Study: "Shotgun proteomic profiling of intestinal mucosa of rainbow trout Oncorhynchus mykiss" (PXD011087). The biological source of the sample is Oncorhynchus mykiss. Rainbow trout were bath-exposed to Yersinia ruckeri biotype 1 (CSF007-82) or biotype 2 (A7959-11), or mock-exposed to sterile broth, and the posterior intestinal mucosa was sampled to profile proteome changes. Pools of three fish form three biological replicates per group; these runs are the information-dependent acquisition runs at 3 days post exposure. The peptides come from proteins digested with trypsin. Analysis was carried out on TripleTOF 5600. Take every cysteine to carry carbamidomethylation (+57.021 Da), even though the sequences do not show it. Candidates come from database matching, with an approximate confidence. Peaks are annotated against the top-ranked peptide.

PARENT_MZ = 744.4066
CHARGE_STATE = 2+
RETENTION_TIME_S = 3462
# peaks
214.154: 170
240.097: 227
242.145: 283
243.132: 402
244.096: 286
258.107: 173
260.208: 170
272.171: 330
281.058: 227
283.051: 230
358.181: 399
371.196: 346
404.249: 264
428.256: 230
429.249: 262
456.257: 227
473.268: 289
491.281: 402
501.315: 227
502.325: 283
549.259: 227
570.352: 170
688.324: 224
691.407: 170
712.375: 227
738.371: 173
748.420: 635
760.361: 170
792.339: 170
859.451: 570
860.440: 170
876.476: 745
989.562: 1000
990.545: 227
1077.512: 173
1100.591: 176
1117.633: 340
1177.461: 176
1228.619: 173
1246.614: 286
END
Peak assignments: 404.249 = y4 | 491.281 = y5 +S | 691.407 = y7 +TV | 748.420 = y8 +G | 876.476 = y9 +Q | 989.562 = y10 +L | 1117.633 = y11 +Q | 371.196 = b4 | 1228.619 = b13 | 473.268 = y5-H2O | 859.451 = y9-NH3 | 1100.591 = y11-NH3 | 214.154 = a3 | 240.097 = int(EQ-H2O) | 243.132 = int(LE) | 258.107 = int(EQ)
Top hit: GALEQLQGTVSGSLK 99%
Modifications: none; Elemental formula: C63H110N18O23; Calculated mass: 1486.7991 Da; Precursor mass error: -0.3 ppm; Protein match: Synemin, intermediate filament protein (synm, A0A8C7RFU1); Precursor neutral mass: 1486.799 Da; Order taken from the database: G1-E4, T9-V10, G12-S13, L14-K15